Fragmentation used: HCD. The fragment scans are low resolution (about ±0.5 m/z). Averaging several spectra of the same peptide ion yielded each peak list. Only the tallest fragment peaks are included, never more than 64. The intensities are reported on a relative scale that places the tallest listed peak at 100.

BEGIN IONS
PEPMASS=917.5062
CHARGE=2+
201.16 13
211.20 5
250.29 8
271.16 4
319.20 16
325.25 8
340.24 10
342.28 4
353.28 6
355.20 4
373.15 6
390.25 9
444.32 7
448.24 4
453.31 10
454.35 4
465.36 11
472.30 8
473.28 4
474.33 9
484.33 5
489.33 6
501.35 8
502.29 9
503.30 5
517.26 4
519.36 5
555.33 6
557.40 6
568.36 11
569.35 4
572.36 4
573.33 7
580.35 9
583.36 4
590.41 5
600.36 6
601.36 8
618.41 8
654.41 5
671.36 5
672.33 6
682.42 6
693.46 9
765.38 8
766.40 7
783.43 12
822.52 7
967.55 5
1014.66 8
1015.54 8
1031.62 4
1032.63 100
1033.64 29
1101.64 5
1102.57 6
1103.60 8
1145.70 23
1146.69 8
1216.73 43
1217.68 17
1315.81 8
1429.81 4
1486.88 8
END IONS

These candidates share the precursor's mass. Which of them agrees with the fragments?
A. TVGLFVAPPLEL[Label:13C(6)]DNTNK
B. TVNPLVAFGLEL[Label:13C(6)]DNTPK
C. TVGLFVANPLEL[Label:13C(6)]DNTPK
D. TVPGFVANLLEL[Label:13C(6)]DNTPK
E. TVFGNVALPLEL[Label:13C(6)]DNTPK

The answer is E, TVFGNVALPLEL[Label:13C(6)]DNTPK. Match counts for b and y ions: 4 for A, 3 for B, 8 for C, 7 for D and 13 for E.

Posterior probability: 99%
Interpreted peaks:
201.16	b2
501.35	b5-H2O
502.29	b5-NH3
519.36	b5
557.40	y5-NH3
573.33	y10^2
590.41	a6
600.36	b6-H2O
601.36	b6-NH3
618.41	b6
671.36	b7-H2O
672.33	b7-NH3
693.46	y6
822.52	y7
1014.66	y9-H2O
1032.63	y9
1033.64	y9 13C
1145.70	y10
1146.69	y10 13C
1216.73	y11
1217.68	y11 13C
1315.81	y12
1429.81	y13
1486.88	y14